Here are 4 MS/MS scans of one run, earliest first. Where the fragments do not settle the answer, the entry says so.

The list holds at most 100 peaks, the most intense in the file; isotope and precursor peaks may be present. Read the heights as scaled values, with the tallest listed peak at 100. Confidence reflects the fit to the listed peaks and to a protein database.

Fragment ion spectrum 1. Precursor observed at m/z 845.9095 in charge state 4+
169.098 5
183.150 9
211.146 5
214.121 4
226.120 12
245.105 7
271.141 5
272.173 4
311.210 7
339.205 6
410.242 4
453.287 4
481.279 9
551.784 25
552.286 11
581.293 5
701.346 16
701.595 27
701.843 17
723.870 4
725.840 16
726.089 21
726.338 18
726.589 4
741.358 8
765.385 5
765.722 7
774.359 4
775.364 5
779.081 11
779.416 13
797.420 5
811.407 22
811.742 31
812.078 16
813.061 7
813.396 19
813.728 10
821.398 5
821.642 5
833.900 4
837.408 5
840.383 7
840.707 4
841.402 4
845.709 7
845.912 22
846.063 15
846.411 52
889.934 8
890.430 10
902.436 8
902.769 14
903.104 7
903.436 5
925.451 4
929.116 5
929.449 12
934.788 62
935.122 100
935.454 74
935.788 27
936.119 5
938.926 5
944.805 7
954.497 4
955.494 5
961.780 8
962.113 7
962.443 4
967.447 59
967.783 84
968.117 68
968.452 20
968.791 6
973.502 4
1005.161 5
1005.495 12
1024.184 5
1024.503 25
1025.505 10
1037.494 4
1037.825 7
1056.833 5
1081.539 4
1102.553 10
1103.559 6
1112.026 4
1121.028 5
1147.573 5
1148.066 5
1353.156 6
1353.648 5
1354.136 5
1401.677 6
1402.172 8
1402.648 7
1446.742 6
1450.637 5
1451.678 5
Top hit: AAAGPLPPIS(ph)ADTRDQFGSSHSLPEVQQHMR (25%); AAAGPLPPISADTRDQFGS(ph)SHSLPEVQQHMR (20%); AAAGPLPPISADTRDQFGSS(ph)HSLPEVQQHMR (20%); AAAGPLPPISADTRDQFGSSHS(ph)LPEVQQHMR (15%); anything else (20%)
Localization is not certain.
Peak annotations, taking the likeliest candidate: 1024.503 = y8 | 967.447 = y25^3 | 1037.494 = y27^3 | 214.121 = b3 | 271.141 = b4 | 481.279 = b6 | 821.398 = b16^2 | 925.451 = y16-H2O^2 | 1353.156 = y24-H3PO4^2 | 1401.677 = y25-H3PO4^2 | 453.287 = a6 | 841.402 = prec-H2O^4 | 226.120 = int. AGP | 339.205 = int. AGPL | 967.783 = y25^3+i | 968.117 = y25^3+2i | 968.452 = y25^3+3i | 1025.505 = y8+i | 1037.825 = y27^3+i | 1353.648 = y24-H3PO4^2+i | 1402.172 = y25-H3PO4^2+i

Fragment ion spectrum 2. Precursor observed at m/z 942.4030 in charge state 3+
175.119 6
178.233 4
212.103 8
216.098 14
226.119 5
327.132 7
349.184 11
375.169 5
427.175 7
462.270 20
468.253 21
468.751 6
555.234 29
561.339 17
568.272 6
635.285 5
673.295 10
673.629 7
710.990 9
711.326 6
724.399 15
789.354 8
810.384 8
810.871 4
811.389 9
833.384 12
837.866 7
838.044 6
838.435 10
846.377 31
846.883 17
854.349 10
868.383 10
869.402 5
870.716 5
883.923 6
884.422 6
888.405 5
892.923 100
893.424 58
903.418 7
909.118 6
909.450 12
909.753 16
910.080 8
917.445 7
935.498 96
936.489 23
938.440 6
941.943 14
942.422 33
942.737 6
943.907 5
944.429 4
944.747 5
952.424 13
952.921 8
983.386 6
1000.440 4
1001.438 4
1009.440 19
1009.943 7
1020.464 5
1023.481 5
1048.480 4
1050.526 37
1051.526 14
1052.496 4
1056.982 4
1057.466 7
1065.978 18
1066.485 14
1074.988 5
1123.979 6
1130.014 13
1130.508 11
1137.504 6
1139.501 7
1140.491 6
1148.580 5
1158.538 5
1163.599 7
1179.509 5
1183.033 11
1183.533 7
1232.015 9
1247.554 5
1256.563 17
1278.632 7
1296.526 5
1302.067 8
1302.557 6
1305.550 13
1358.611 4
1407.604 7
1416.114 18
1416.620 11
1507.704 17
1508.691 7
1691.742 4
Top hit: SQFSESESRS(ph)PLEEESHSTWMFK (55%); SQFSES(ph)ESRSPLEEESHSTWMFK (15%); SQFSESES(ph)RSPLEEESHSTWMFK (15%); anything else (15%)
Localization is not certain.
Peak annotations, taking the likeliest candidate: 1023.481 = y8 | 810.871 = y13^2 | 1123.979 = y18^2 | 1232.015 = y20^2 | 1305.550 = y21^2 | 216.098 = b2 | 1074.988 = y18-H3PO4^2 | 1139.501 = y19-H3PO4^2 | 1183.033 = y20-H3PO4^2 | 1256.563 = y21-H3PO4^2 | 1183.533 = y20-H3PO4^2+i

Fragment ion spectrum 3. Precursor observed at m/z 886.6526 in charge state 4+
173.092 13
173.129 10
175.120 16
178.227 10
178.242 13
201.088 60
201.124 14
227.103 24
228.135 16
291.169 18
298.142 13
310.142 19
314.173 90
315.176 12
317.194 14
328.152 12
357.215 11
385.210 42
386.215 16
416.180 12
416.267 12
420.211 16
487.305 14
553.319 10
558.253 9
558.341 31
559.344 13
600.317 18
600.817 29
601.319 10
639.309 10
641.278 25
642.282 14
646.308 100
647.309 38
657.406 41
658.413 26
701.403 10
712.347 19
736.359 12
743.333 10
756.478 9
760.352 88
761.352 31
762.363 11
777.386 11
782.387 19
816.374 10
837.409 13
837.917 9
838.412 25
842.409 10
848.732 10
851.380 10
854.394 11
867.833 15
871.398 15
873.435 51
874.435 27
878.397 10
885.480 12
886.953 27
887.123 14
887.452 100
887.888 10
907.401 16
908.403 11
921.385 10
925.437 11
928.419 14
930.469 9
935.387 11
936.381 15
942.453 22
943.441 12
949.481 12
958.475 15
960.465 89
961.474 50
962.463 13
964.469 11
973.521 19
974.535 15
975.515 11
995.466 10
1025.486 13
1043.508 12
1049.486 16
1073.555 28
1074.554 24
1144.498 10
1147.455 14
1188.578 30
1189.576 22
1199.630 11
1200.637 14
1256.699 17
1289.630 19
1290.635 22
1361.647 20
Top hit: AELAPETTETPVET(ph)PET(ph)VQATDLSLNPEEGSK (50%); AELAPETTET(ph)PVET(ph)PETVQATDLSLNPEEGSK (25%); AELAPETTET(ph)PVETPET(ph)VQATDLSLNPEEGSK (5%); anything else (20%)
Localization is not certain.
Peak annotations, taking the likeliest candidate: 291.169 = y3 | 420.211 = y4 | 646.308 = y6 | 760.352 = y7 | 873.435 = y8 | 960.465 = y9 | 1073.555 = y10 | 1188.578 = y11 | 1289.630 = y12 | 201.088 = b2 | 314.173 = b3 | 385.210 = b4 | 712.347 = b7 | 942.453 = b9 | 1043.508 = b10 | 743.333 = y7-NH3 | 943.441 = y9-NH3 | 736.359 = y14-NH3^2 | 1025.486 = b10-H2O | 173.092 = a2 | 357.215 = a4 | 173.129 = int. LS-CO | 201.124 = int. LS | 227.103 = int. PE | 228.135 = int. VQ | 298.142 = int. APE | 310.142 = int. PET-H2O | 328.152 = int. PET | 416.180 = int. QATD | 315.176 = b3+i | 386.215 = b4+i | 647.309 = y6+i | 761.352 = y7+i | 874.435 = y8+i | 961.474 = y9+i | 1074.554 = y10+i | 1189.576 = y11+i | 1290.635 = y12+i

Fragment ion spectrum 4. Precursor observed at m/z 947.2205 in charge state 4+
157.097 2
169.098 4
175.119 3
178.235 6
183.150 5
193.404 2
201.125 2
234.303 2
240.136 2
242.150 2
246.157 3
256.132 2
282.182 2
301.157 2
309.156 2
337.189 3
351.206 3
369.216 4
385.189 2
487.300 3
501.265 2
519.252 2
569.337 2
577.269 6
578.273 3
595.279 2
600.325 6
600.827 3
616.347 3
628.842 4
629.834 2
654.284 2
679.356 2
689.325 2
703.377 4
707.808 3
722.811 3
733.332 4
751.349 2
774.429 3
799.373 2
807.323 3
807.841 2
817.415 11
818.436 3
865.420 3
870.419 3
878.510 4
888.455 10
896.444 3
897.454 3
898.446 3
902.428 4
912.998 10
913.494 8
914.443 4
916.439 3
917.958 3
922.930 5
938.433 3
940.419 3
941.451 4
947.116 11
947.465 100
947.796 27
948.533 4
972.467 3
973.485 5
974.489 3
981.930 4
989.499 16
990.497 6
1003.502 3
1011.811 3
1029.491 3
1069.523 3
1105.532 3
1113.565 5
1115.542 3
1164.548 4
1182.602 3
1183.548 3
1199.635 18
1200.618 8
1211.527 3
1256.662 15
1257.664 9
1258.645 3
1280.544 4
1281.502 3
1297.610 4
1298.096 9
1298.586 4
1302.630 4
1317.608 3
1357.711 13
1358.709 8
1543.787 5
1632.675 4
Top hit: TTAGTYSS(ph)PPPASYSTLQAPALSVTGPITANSEQIAR (50%); TTAGTYSSPPPAS(ph)YSTLQAPALSVTGPITANSEQIAR (5%); TTAGTYS(ph)SPPPASYSTLQAPALSVTGPITANSEQIAR (5%); TTAGTYSSPPPASYS(ph)TLQAPALSVTGPITANSEQIAR (5%); anything else (35%)
Localization is not certain.
Peak annotations, taking the likeliest candidate: 175.119 = y1 | 246.157 = y2 | 487.300 = y4 | 616.347 = y5 | 703.377 = y6 | 817.415 = y7 | 888.455 = y8 | 989.499 = y9 | 1199.635 = y11 | 600.325 = y11^2 | 1256.662 = y12 | 628.842 = y12^2 | 1357.711 = y13 | 679.356 = y13^2 | 1543.787 = y15 | 912.998 = y18^2 | 595.279 = b6 | 972.467 = y9-NH3 | 1182.602 = y11-NH3 | 256.132 = b3-H2O | 577.269 = b6-H2O | 1280.544 = b13-H2O | 169.098 = int. PA | 201.125 = int. LS | 240.136 = int. APA | 242.150 = int. LQ | 282.182 = int. PAL | 369.216 = int. PALS | 578.273 = b6-H2O+i | 600.827 = y11^2+i | 913.494 = y18^2+i | 990.497 = y9+i | 1257.664 = y12+i | 1358.709 = y13+i

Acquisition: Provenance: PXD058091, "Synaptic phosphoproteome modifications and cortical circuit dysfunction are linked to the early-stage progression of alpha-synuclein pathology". organism=Mus musculus. Sample conditions: strain: C57; material: sensorimotor cortex homogenate; treatment: alpha-synuclein preformed fibrils; time: 3 months post-injection; extract: phosphopeptide enrichment (PolyMAC). Proteins were cut into peptides with trypsin. Note that the data were acquired on Orbitrap Fusion Lumos with HCD fragmentation.